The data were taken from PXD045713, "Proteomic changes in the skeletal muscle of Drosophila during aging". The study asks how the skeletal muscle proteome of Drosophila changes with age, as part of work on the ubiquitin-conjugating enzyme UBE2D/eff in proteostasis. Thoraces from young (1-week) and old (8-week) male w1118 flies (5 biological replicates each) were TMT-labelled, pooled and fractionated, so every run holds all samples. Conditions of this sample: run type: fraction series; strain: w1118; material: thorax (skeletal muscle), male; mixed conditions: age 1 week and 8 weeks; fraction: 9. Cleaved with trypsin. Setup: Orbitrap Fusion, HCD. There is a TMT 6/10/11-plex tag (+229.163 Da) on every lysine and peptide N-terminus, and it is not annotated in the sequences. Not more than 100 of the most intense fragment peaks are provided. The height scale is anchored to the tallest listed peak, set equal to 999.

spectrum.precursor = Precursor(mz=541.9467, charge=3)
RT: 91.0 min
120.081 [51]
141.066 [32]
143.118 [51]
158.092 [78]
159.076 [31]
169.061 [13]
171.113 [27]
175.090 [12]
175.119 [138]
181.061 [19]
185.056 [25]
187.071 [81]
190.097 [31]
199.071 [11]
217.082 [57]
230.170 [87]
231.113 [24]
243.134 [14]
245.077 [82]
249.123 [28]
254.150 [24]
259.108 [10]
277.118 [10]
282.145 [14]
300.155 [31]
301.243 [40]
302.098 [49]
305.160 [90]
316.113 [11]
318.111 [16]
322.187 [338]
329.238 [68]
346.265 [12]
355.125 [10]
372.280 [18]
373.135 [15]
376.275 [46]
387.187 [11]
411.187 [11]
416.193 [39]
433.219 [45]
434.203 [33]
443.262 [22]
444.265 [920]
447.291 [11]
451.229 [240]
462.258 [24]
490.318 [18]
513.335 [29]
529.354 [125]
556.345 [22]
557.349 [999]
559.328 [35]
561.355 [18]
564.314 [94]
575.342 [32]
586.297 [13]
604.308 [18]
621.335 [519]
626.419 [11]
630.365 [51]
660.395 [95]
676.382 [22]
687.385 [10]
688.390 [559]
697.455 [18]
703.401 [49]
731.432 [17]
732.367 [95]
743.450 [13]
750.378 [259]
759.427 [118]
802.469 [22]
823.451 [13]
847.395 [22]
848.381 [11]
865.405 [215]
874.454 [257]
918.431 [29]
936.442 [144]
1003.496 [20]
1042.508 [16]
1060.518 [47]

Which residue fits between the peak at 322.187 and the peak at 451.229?
The two peaks differ by 129.042; this matches glutamate (E), residue mass 129.043.

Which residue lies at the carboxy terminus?
That is arginine (R).

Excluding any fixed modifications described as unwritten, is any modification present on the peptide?
No modifications to list.

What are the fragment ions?
120.081 imm F, 143.118 int(GI-CO), 158.092 y1-NH3, 159.076 int(AD-CO), 171.113 int(GI), 175.119 y1, 187.071 int(AD), 217.082 int(DE-CO), 230.170 tag ion, 243.134 int(IE), 245.077 int(DE), 249.123 int(EF-CO), 259.108 int(EF-H2O), 277.118 int(EF), 282.145 int(EGI-H2O), 300.155 int(EGI), 301.243 a1, 302.098 int(DEG), 305.160 y2-NH3, 316.113 int(ADE), 318.111 int(MAD), 322.187 y2, 329.238 b1, 373.135 int(ADEG), 433.219 y3-H2O, 434.203 y3-NH3, 444.265 b2, 451.229 y3, 529.354 a3, 557.349 b3, 564.314 y4, 604.308 y5-NH3, 621.335 y5, 660.395 a4, 688.390 b4, 731.432 a5, 732.367 y6-H2O, 750.378 y6, 759.427 b5, 847.395 y7-H2O, 848.381 y7-NH3, 865.405 y7, 874.454 b6, 918.431 y8-H2O, 936.442 y8, 1003.496 b7, 1042.508 b8-H2O, 1060.518 b8

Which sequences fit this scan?
- VDLMADEGIEFR, probability 0.99

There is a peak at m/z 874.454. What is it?
The peak at m/z 874.454 comes from b6, that is, the first 6 residues (VDLMAD), charge 1+.

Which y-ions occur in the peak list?
y1, y2, y3, y4, y5, y6, y7 and y8.

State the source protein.
Glutamate synthase [NADH] (Glts, M9NFH8), residues 1824 to 1835 (shared; other genes: 1).